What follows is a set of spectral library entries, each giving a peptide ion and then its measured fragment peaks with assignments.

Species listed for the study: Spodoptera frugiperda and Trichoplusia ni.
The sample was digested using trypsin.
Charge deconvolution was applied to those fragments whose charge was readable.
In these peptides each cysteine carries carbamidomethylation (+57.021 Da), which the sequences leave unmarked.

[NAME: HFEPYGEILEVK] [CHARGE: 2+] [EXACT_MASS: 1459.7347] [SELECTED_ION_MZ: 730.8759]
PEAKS
Ion at 147.113, int. 132 <y1>;
Ion at 175.120, int. 65;
Ion at 183.149, int. 58;
Ion at 221.128, int. 67;
Ion at 243.135, int. 65 <int. EI>;
Ion at 246.182, int. 117 <y2>;
Ion at 249.124, int. 90;
Ion at 257.140, int. 342 <a2>;
Ion at 258.109, int. 173;
Ion at 271.178, int. 78;
Ion at 272.172, int. 999;
Ion at 285.135, int. 503 <b2>;
Ion at 375.223, int. 70 <y3>;
Ion at 396.166, int. 439 <b3-H2O>;
Ion at 405.177, int. 69;
Ion at 414.176, int. 149 <b3>;
Ion at 447.186, int. 74 <int. EPYG>;
Ion at 488.309, int. 58 <y4>;
Ion at 538.296, int. 88;
Ion at 560.271, int. 76 <int. PYGEI>;
Ion at 753.390, int. 70;
Ion at 802.398, int. 117;
Ion at 838.404, int. 151;
Ion at 860.357, int. 247 <b7>;
Ion at 939.455, int. 539;
Ion at 973.442, int. 314 <b8>;
Ion at 984.517, int. 62;
Ion at 995.433, int. 83;
Ion at 1038.530, int. 171;
Ion at 1047.575, int. 542 <y9>;
Ion at 1086.527, int. 97 <b9>;
Ion at 1146.558, int. 124;
Ion at 1158.610, int. 107 <y10-H2O>;
Ion at 1163.562, int. 111;
Ion at 1164.578, int. 127;
Ion at 1176.616, int. 289 <y10>;
Ion at 1215.570, int. 113 <b10>;
Ion at 1323.695, int. 88 <y11>;
Ion at 1324.684, int. 143;
Ion at 1460.751, int. 443 <precursor>
$$$$
Match confidence: high, 99%

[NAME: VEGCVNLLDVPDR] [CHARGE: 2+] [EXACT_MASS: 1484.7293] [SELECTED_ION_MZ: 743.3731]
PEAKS
Ion at 129.102, int. 44;
Ion at 133.043, int. 51 <C(cam) immonium>;
Ion at 136.076, int. 40;
Ion at 149.044, int. 48;
Ion at 166.388, int. 41;
Ion at 175.119, int. 276 <y1>;
Ion at 187.145, int. 37;
Ion at 190.611, int. 34;
Ion at 199.181, int. 32;
Ion at 201.123, int. 339 <a2>;
Ion at 218.060, int. 119 <int. GC>;
Ion at 229.119, int. 321 <b2>;
Ion at 235.119, int. 39;
Ion at 286.141, int. 113 <b3>;
Ion at 294.184, int. 42;
Ion at 299.061, int. 252;
Ion at 329.095, int. 170 <int. EGC-H2O>;
Ion at 347.105, int. 108 <int. EGC>;
Ion at 355.163, int. 153;
Ion at 359.026, int. 47;
Ion at 370.172, int. 70 <y3-NH3>;
Ion at 387.197, int. 605 <y3>;
Ion at 409.864, int. 43;
Ion at 410.816, int. 38;
Ion at 416.129, int. 50;
Ion at 417.031, int. 41;
Ion at 418.174, int. 65 <a4>;
Ion at 446.171, int. 162 <b4>;
Ion at 486.267, int. 799 <y4>;
Ion at 515.200, int. 41;
Ion at 521.294, int. 39;
Ion at 601.299, int. 412 <y5>;
Ion at 714.382, int. 609 <y6>;
Ion at 827.459, int. 305 <y7>;
Ion at 941.503, int. 999 <y8>;
Ion at 1040.575, int. 523 <y9>;
Ion at 1200.613, int. 63 <y10>;
Ion at 1257.637, int. 405 <y11>;
Ion at 1258.623, int. 533;
Ion at 1386.663, int. 41 <y12>
$$$$
Match confidence: high, 99%

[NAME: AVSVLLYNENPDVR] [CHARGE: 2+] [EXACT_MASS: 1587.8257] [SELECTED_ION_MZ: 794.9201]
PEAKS
Ion at 143.118, int. 93 <a2>;
Ion at 159.113, int. 46 <int. VS-CO>;
Ion at 171.113, int. 116 <b2>;
Ion at 175.119, int. 66 <y1>;
Ion at 187.108, int. 70 <int. VS>;
Ion at 199.181, int. 29 <int. LL-CO>;
Ion at 213.160, int. 26 <int. VL>;
Ion at 227.175, int. 24 <int. LL>;
Ion at 240.135, int. 198 <b3-H2O>;
Ion at 258.145, int. 142 <b3>;
Ion at 268.165, int. 26;
Ion at 274.188, int. 441 <y2>;
Ion at 282.182, int. 29 <int. SVL-H2O>;
Ion at 300.192, int. 111 <int. SVL>;
Ion at 311.209, int. 61;
Ion at 329.218, int. 37 <a4>;
Ion at 339.203, int. 231 <b4-H2O>;
Ion at 353.218, int. 72;
Ion at 357.214, int. 94 <b4>;
Ion at 371.229, int. 75;
Ion at 395.267, int. 49;
Ion at 413.277, int. 25 <int. SVLL>;
Ion at 442.305, int. 41 <a5>;
Ion at 452.287, int. 60 <b5-H2O>;
Ion at 466.303, int. 60;
Ion at 469.241, int. 48 <y4-NH3>;
Ion at 470.301, int. 56 <b5>;
Ion at 484.311, int. 29;
Ion at 486.267, int. 133 <y4>;
Ion at 600.312, int. 149 <y5>;
Ion at 729.354, int. 126 <y6>;
Ion at 826.366, int. 34 <y7-NH3>;
Ion at 843.396, int. 425 <y7>;
Ion at 989.425, int. 42 <y8-NH3>;
Ion at 1006.460, int. 999 <y8>;
Ion at 1102.527, int. 42 <y9-NH3>;
Ion at 1119.544, int. 839 <y9>;
Ion at 1232.628, int. 579 <y10>;
Ion at 1331.695, int. 34 <y11>;
Ion at 1418.728, int. 167 <y12>
$$$$
Match confidence: high, 99%